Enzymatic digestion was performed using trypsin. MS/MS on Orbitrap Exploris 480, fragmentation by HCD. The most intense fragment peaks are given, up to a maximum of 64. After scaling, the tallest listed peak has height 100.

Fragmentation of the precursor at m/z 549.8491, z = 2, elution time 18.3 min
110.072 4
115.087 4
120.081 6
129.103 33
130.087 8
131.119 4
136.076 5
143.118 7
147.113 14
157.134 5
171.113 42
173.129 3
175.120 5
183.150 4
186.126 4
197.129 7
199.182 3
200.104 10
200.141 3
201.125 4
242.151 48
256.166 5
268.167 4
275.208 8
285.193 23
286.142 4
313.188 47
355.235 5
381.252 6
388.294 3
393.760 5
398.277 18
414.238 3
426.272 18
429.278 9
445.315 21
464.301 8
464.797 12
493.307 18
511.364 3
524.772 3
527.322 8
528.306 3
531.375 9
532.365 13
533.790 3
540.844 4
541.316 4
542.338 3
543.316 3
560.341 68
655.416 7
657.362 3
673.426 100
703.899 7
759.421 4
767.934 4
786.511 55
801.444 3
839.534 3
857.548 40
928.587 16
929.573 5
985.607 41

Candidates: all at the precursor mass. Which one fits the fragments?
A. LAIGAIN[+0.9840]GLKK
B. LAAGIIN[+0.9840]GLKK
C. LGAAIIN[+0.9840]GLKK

Final answer: C, LGAAIIN[+0.9840]GLKK. Series b and y, matched ions: 10 for A, 13 for B and 18 for C.

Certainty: high, 99%
Peak identities: 129.103 (y1-H2O) | 130.087 (y1-NH3) | 143.118 (a2) | 147.113 (y1) | 171.113 (b2) | 200.104 (int(GAA)) | 242.151 (b3) | 256.166 (int(AAI)) | 275.208 (y2) | 285.193 (a4) | 286.142 (int(IN[+0.9840]G)) | 313.188 (b4) | 388.294 (y3) | 393.760 (y7^2) | 398.277 (a5) | 414.238 (int(N[+0.9840]GLK)) | 426.272 (b5) | 429.278 (y8^2) | 445.315 (y4) | 464.797 (y9^2) | 493.307 (y10^2) | 540.844 (p-H2O^2) | 543.316 (y5-NH3) | 560.341 (y5) | 673.426 (y6) | 786.511 (y7) | 857.548 (y8) | 928.587 (y9) | 985.607 (y10)